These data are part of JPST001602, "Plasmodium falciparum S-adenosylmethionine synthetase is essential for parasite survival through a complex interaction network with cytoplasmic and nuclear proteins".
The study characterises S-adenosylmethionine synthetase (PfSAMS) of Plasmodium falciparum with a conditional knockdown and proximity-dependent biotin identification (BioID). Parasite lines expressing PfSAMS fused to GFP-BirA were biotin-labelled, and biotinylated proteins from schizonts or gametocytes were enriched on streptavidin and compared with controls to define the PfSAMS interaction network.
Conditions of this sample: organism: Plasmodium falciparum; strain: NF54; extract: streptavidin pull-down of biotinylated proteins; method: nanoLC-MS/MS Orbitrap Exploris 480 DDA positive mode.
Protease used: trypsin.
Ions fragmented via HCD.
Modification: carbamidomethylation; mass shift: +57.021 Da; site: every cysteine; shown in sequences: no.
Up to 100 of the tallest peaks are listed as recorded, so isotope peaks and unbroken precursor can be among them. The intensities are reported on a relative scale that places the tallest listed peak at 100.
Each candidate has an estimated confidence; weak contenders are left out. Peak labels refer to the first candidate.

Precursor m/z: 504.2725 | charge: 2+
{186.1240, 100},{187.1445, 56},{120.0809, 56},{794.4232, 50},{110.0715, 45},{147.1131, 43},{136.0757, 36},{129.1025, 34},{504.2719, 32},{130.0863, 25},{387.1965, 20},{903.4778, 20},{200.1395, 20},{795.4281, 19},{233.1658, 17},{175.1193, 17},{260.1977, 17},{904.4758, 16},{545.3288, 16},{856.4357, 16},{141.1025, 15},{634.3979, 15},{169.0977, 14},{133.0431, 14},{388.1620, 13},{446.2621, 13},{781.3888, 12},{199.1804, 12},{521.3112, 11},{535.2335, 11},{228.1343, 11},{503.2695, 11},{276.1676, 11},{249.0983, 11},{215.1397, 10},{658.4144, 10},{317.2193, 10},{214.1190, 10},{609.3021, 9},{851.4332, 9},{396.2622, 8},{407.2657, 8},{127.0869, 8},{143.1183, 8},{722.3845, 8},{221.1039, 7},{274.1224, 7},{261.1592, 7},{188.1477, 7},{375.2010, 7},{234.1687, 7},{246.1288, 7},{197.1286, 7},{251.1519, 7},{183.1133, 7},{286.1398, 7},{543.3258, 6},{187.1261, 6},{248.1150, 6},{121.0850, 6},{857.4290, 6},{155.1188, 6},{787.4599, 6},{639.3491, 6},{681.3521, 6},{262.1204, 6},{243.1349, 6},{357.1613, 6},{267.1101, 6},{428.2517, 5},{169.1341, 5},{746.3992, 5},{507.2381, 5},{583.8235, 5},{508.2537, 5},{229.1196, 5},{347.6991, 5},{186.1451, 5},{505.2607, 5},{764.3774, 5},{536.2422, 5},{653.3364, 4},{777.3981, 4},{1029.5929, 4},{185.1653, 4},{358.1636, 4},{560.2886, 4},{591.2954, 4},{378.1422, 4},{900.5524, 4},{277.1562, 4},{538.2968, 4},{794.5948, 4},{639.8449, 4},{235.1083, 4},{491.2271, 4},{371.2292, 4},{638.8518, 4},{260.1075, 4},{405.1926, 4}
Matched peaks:
immonium F	120.0809
immonium F isotope	121.0850
y1-H2O	129.1025
y1-NH3	130.0863
immonium C(cam)	133.0431
y1	147.1131
a2	186.1240
a2 isotope	187.1261
b2	214.1190
y2	260.1977
y4²⁺	261.1592
int. INF	375.2010
y3	407.2657
precursor²⁺	504.2719
y4	521.3112
int. CINF	535.2335
y5	634.3979
y6-NH3	777.3981
y6	794.4232
y6 isotope	795.4281
Rank 1: NVCINFLK
Est. probability: 99%
Calculated mass: 1006.5270 Da
Precursor error: +3.4 ppm
Explained intensity: 39%
Bonds covered: 6 of 7
Measured neutral mass: 1006.530 Da
Probably co-isolated: TLQHELEIVEGIK (3+), giving b2 215.1397, y3 317.2193, y4 446.2621, y5 545.3288, b5 609.3021, y6 658.4144, b6 722.3845, y7 787.4599, b7 851.4332